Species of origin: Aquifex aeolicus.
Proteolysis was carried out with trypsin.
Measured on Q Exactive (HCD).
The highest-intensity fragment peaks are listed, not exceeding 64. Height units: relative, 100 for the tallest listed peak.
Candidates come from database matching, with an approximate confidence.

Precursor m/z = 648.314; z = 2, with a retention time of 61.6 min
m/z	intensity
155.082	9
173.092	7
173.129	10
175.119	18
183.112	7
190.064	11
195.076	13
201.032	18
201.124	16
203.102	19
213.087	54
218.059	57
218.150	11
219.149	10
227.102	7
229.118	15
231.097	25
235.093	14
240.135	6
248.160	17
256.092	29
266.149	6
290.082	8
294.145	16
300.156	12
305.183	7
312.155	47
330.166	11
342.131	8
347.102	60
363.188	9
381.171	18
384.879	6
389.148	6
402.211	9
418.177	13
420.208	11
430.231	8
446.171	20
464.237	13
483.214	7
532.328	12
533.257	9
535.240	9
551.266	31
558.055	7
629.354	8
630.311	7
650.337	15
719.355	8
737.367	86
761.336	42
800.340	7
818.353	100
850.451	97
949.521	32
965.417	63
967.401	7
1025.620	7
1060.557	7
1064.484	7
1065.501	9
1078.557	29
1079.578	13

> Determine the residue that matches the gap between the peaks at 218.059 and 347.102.
For a gap of 129.043, the match is glutamate (E), with residue mass 129.043.

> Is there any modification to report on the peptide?
Yes. The peptide carries the following: carbamidomethylation on C2.

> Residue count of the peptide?
Its length is 12 residues.

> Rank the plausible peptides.
GC[+57.0215]EVISVSTDTK
Confidence in the match: 0.99

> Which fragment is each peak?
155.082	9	?
173.092	7	?
173.129	10	?
175.119	18	?
183.112	7	?
190.064	11	a2
195.076	13	?
201.032	18	?
201.124	16	?
203.102	19	?
213.087	54	?
218.059	57	b2
218.150	11	?
219.149	10	?
227.102	7	?
229.118	15	?
231.097	25	?
235.093	14	?
240.135	6	?
248.160	17	y2
256.092	29	?
266.149	6	?
290.082	8	?
294.145	16	?
300.156	12	?
305.183	7	?
312.155	47	?
330.166	11	?
342.131	8	?
347.102	60	b3
363.188	9	y3
381.171	18	?
384.879	6	?
389.148	6	int(C[+57.0215]EV)
402.211	9	?
418.177	13	a4
420.208	11	?
430.231	8	?
446.171	20	b4
464.237	13	y4
483.214	7	?
532.328	12	?
533.257	9	y5-H2O
535.240	9	?
551.266	31	y5
558.055	7	?
629.354	8	?
630.311	7	?
650.337	15	y6
719.355	8	y7-H2O
737.367	86	y7
761.336	42	?
800.340	7	?
818.353	100	?
850.451	97	y8
949.521	32	y9
965.417	63	?
967.401	7	?
1025.620	7	?
1060.557	7	y10-H2O
1064.484	7	?
1065.501	9	?
1078.557	29	y10
1079.578	13	?